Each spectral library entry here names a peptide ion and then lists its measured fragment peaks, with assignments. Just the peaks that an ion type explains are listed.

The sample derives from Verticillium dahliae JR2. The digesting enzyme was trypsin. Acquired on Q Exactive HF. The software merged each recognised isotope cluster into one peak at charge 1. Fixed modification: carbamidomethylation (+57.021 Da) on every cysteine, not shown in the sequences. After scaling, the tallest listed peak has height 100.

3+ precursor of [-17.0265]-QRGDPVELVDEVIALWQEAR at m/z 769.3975
159.092/13 (imm(W)),
169.134/3 (internal PV-CO),
175.120/21 (y1),
185.128/5 (internal IA),
185.165/3 (internal LV-CO),
197.130/3 (internal PV),
213.161/5 (internal LV),
215.102/4 (internal VD),
245.077/30 (internal DE),
246.156/27 (y2),
328.186/5 (internal LVD),
344.145/18 (internal VDE),
375.199/14 (y3),
440.184/31 (b4),
457.231/5 (internal ELVD),
503.258/38 (y4),
636.309/26 (b6),
689.337/100 (y5),
765.353/67 (b7),
802.420/63 (y6),
873.456/82 (y7),
878.435/47 (b8),
977.505/42 (b9),
986.544/66 (y8),
1085.604/5 (y9),
1092.539/20 (b10),
1214.660/3 (y10),
1221.569/63 (b11),
1320.636/47 (b12),
1329.688/10 (y11)
Match probability: 99%

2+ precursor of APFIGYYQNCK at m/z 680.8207
101.071/8 (imm(Q)),
120.081/100 (imm(F)),
129.102/14 (y1-H2O),
136.076/31 (imm(Y)),
141.102/62 (a2),
147.113/10 (y1),
169.097/87 (b2),
217.134/46 (internal PF-CO),
245.129/62 (internal PF),
307.143/14 (y2),
316.165/76 (b3),
404.160/8 (y3-NH3),
421.187/31 (y3),
532.220/8 (y4-NH3),
549.239/8 (y4),
712.306/27 (y5),
932.391/58 (y7),
1045.477/40 (y8),
1192.542/13 (y9)
Match probability: 99%

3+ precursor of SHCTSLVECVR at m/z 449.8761
102.055/4 (imm(E)),
110.072/3 (imm(H)),
112.087/3 (imm(R-NH3)),
133.043/3 (imm(C(cam))),
158.093/3 (y1-NH3),
175.119/39 (y1),
201.123/10 (internal SL),
207.088/3 (b2-H2O),
225.098/39 (b2),
229.118/3 (internal VE),
257.160/10 (y2-NH3),
272.069/12 (internal EC-H2O),
274.186/13 (y2),
290.080/5 (internal EC),
385.128/13 (b3),
417.192/5 (y3-NH3),
434.218/53 (y3),
468.172/4 (b4-H2O),
486.174/4 (b4),
545.254/15 (y4-H2O),
546.240/4 (y4-NH3),
555.200/24 (b5-H2O),
563.260/100 (y4),
573.207/16 (b5),
658.296/3 (a6),
662.330/57 (y5),
668.284/23 (b6-H2O),
686.292/14 (b6),
775.417/2 (y6)
Match probability: 99%

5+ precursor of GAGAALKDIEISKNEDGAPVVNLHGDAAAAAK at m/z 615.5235
214.119/15 (internal VN),
216.099/12 (internal NE-CO),
216.134/15 (y5++),
218.150/22 (y2),
226.119/7 (internal GAP),
242.187/7 (internal LK),
244.093/9 (internal NE),
257.125/13 (b4),
271.177/7 (y3-H2O),
289.187/12 (y3),
296.197/10 (internal PVV),
300.167/8 (y7-H2O++),
313.187/10 (internal VVN),
328.162/11 (b5),
358.160/8 (internal DIE),
406.207/15 (y9++),
410.242/15 (internal PVVN),
413.251/6 (a6),
441.250/6 (b6),
486.253/8 (internal KDIE),
502.298/10 (y6),
674.347/58 (y8),
684.358/9 (b8),
797.455/12 (b9),
811.404/57 (y9),
924.481/13 (y10),
926.498/16 (b10),
1038.537/16 (y11),
1039.566/25 (b11),
1137.603/35 (y12),
1236.674/11 (y13),
1316.712/17 (y14-NH3),
1333.722/100 (y14),
1612.823/5 (b16)
Match probability: 99%